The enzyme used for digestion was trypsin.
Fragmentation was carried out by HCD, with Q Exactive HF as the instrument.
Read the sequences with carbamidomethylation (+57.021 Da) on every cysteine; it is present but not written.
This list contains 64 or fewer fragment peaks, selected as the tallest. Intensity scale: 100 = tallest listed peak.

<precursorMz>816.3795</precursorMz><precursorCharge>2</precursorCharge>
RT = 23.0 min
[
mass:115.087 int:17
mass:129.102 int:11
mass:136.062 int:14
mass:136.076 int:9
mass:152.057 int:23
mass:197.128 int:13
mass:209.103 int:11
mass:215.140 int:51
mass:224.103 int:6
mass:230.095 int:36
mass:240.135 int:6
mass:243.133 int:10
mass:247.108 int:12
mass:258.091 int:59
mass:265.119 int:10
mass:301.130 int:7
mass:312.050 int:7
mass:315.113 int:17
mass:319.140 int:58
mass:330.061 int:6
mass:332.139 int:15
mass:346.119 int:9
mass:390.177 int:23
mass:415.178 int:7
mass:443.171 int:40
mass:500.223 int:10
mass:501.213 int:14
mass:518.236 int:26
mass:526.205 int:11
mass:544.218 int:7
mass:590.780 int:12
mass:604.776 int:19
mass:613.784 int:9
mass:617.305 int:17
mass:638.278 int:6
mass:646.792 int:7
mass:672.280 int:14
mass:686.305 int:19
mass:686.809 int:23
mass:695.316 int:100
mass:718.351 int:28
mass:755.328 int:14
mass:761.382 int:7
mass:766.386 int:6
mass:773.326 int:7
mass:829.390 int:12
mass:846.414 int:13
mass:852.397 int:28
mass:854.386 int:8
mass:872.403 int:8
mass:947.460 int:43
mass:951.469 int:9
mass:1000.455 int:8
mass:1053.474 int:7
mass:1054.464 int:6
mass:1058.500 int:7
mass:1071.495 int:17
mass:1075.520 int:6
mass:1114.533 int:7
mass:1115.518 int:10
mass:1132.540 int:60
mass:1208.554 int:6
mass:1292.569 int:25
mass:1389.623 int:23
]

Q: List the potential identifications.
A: ELPCGQTQTVQAHY (0.99)

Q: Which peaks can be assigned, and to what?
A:
* 319.140 = y2 +HY
* 390.177 = y3 +A
* 518.236 = y4 +Q
* 617.305 = y5 +V
* 718.351 = y6 +T
* 846.414 = y7 +Q
* 947.460 = y8 +T
* 1075.520 = y9 +Q
* 1132.540 = y10 +G
* 1292.569 = y11 +C
* 646.792 = y11++
* 1389.623 = y12 +P
* 695.316 = y12++
* 243.133 = b2 +EL
* 500.223 = b4 +PC
* 301.130 = y2-H2O
* 501.213 = y4-NH3
* 829.390 = y7-NH3
* 1058.500 = y9-NH3
* 1115.518 = y10-NH3
* 638.278 = y11-NH3++
* 686.305 = y12-H2O++
* 215.140 = a2
* 209.103 = int AH
* 230.095 = int PC-CO
* 258.091 = int PC
* 315.113 = int PCG
* 346.119 = int CGQ
* 443.171 = int PCGQ
* 544.218 = int PCGQT
* 672.280 = int PCGQTQ
* 136.076 = immonium Y
* 686.809 = y12-H2O++ isotope

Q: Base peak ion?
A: The ion observed at m/z 695.316 is y12++. It represents the last 12 residues (PCGQTQTVQAHY), charge 2+.

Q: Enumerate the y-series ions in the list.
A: y2, y3, y4, y5, y6, y7, y8, y9, y10, y11 and y12.